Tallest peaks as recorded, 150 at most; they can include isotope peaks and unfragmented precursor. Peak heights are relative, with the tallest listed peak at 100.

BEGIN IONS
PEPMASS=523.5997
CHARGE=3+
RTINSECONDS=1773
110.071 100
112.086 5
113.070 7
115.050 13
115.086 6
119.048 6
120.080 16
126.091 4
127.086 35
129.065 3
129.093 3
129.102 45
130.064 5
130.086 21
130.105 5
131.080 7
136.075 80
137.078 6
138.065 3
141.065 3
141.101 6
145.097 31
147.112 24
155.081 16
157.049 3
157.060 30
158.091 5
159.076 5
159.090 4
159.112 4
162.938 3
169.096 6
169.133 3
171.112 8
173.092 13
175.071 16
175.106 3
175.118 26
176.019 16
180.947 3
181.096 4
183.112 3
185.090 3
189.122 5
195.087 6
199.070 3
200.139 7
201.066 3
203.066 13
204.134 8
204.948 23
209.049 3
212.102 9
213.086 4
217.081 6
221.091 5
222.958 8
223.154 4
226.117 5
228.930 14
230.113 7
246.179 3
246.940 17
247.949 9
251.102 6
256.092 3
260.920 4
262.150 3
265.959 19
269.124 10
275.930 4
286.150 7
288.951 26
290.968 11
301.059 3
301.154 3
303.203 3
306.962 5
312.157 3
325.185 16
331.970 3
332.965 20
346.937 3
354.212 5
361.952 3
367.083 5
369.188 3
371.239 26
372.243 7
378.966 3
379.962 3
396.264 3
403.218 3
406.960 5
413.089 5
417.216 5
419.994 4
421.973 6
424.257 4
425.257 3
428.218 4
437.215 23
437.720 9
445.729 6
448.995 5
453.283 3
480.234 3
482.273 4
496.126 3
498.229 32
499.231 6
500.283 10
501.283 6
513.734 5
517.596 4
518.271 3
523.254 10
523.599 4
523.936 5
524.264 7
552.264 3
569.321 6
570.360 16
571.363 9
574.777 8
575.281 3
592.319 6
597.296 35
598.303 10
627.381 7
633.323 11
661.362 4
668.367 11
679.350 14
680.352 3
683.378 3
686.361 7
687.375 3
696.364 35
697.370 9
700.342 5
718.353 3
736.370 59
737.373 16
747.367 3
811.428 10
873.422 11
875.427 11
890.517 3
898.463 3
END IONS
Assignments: 110.071 (Imm-H) | 112.086 (Imm-R-NH3) | 120.080 (Imm-F) | 158.091 (y1-NH3) | 175.118 (y1) | 269.124 (b2-NH3) | 286.150 (b2) | 369.188 (int. RPD) | 417.216 (b7^2) | 428.218 (y8-H2O^2) | 437.215 (y8^2) | 437.720 (y8^2 13C) | 445.729 (b8^2) | 480.234 (b9-H2O^2) | 498.229 (b4) | 499.231 (b4 13C) | 517.596 (prec-H2O^3) | 518.271 (y4-NH3) | 523.599 (prec^3) | 523.936 (prec^3 13C) | 574.777 (b11^2) | 575.281 (b11^2 13C) | 592.319 (y5) | 597.296 (b5) | 598.303 (b5 13C) | 633.323 (y12-H2O^2) | 668.367 (a6) | 679.350 (y6) | 680.352 (y6 13C) | 696.364 (b6) | 697.370 (b6 13C) | 718.353 (y7-H2O) | 736.370 (y7) | 737.373 (y7 13C) | 873.422 (y8)
Assignment: ERPDVVHGSGNVFR
Certainty: 99%
Calculated mass: 1567.7855 Da
Precursor mass error: -5.3 ppm
Share of listed intensity explained: 34%
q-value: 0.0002
Protein: HigA2-like helix-turn-helix domain-containing protein (NITMOv2_1662, A0A0K2GB38)
Position in protein: 4-17
Organism: Nitrospira moscoviensis
Neutral mass: 1567.777 Da

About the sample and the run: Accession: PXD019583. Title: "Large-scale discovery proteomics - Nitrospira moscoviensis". The origin of the sample is Nitrospira moscoviensis. The sample: run type: fraction series; strain: M-1; genome: NZ_CP011801.1; material: cells; medium: NOB mineral salts medium with nitrite; setting: membrane bioreactor, steady state; extract: soluble protein fraction, high pH reversed-phase fractionated; fraction: high pH fraction 3. Digested with trypsin. Note that the instrument was Q Exactive.